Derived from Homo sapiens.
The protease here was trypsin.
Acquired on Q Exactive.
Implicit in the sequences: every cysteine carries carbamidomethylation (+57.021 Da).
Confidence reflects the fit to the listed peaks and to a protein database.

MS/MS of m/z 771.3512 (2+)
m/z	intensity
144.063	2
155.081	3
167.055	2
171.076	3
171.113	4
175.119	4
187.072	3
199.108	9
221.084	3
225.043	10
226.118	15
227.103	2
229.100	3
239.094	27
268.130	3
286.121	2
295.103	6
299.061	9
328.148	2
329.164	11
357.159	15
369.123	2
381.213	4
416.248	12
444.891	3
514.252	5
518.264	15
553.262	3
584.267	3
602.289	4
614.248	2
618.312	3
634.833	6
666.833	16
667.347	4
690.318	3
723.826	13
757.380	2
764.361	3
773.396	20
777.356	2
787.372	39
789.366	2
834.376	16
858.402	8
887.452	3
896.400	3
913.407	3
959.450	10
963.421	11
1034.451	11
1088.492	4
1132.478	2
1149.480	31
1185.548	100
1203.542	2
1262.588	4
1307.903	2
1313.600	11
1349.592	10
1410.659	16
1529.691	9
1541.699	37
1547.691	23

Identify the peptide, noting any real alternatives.
MPGAPETAPGDGAGASR
Chance of being right: 99%

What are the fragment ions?
  155.081 PG internal
  175.119 y1
  199.108 PE-CO internal
  226.118 PGA internal
  227.103 PE internal
  229.100 b2
  286.121 b3
  328.148 PET internal
  329.164 a4
  357.159 b4
  518.264 y6
  553.262 PGAPET internal
  584.267 y13-H2O^2
  690.318 y8
  787.372 y9
  834.376 b9-H2O
  858.402 y10
  959.450 y11
  1088.492 y12
  1185.548 y13
  1313.600 y15
  1349.592 b16-H2O
  1410.659 y16
  1541.699 p

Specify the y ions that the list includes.
y1, y6, y8, y9, y10, y11, y12, y13, y15 and y16.

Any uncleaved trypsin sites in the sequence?
No site was missed.

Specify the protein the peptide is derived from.
Rho-associated protein kinase 2 (ROCK2, O75116), residues 10 to 26.

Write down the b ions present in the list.
b2, b3 and b4.